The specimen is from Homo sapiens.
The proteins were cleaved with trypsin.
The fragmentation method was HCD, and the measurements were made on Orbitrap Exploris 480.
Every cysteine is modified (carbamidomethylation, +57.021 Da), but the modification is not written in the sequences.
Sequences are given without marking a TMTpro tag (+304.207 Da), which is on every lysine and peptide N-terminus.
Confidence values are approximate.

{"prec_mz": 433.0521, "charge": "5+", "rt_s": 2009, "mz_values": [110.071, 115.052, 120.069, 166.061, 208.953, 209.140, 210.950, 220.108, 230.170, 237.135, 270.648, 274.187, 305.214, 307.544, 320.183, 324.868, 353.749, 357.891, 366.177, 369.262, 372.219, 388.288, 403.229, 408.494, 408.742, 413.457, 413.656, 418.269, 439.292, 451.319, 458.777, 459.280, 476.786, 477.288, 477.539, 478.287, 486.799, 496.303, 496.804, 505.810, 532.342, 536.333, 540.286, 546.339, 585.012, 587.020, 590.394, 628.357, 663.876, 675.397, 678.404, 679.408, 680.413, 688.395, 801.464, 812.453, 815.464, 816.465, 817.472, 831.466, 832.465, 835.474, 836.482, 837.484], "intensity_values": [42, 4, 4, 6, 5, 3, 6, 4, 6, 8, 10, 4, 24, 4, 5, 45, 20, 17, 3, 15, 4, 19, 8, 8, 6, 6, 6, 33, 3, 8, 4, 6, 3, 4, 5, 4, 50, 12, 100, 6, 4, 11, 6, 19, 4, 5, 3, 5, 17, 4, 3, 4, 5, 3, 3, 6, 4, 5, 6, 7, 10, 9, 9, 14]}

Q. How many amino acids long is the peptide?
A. 10 amino acid residues.

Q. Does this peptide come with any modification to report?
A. The answer is yes: phosphorylation on S3.

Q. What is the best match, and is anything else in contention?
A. KAS[+79.9663]DVHEVRK (confidence 99%)

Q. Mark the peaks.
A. 110.071 [imm(H)], 209.140 [VH-CO internal], 237.135 [VH internal], 305.214 [cleaved tag], 324.868 [y5^3], 353.749 [y3^2], 357.891 [y6^3], 366.177 [VHE internal], 369.262 [b1^2], 413.457 [precursor-H3PO4^5], 413.656 [precursor-H3PO4^5 isotope], 418.269 [y4^2], 439.292 [b3-H3PO4^2], 451.319 [y1], 478.287 [y5-NH3^2], 486.799 [y5^2], 496.804 [b4-H3PO4^2], 536.333 [y6^2], 546.339 [b5-H3PO4^2], 590.394 [y2-NH3], 628.357 [y8-H3PO4^2], 663.876 [y9-H3PO4^2]

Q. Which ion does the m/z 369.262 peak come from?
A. Ion: b1^2. m/z: 369.262. Corresponds to the first residue (K), charge 2+.

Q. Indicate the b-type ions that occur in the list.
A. b1.

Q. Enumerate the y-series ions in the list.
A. y1, y3, y4, y5 and y6.

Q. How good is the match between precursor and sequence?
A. The calculated value is m/z 433.0520, and the resulting error is +0.2 ppm.